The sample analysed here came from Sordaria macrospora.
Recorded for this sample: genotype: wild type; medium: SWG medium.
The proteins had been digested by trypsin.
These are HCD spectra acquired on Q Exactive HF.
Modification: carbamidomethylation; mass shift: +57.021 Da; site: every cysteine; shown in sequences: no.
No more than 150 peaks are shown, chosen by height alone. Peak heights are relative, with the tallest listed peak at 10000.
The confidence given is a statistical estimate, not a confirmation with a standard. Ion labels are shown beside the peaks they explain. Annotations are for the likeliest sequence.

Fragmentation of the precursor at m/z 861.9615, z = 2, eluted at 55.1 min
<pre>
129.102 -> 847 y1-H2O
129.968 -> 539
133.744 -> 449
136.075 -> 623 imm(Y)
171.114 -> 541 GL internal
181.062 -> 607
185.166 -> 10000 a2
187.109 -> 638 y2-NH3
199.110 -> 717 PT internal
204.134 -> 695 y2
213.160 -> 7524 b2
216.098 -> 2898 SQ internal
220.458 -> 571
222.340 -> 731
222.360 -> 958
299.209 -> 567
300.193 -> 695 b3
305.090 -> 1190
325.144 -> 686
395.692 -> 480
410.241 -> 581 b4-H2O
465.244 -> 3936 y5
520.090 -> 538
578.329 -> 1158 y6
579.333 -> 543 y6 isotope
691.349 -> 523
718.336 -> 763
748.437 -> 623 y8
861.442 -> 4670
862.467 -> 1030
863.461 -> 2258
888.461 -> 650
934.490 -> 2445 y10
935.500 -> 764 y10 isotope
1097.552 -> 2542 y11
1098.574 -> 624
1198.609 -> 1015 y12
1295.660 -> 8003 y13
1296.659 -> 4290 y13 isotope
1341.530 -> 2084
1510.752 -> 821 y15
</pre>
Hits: {"LVSQPTYAS(fo)GLIGGFGK": "85%", "other": "15%"}
Modified residues: formylation on S9
Chemical formula: C79H123N19O24
Calculated monoisotopic mass: 1721.8988 Da
Explained intensity: 72%
Bonds covered: 10 of 16
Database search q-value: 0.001
From protein: Mitochondrial phosphate carrier protein (SMACR_04143, A0A8S8ZS97)
Residues: 155-171
Neutral mass: 1721.908 Da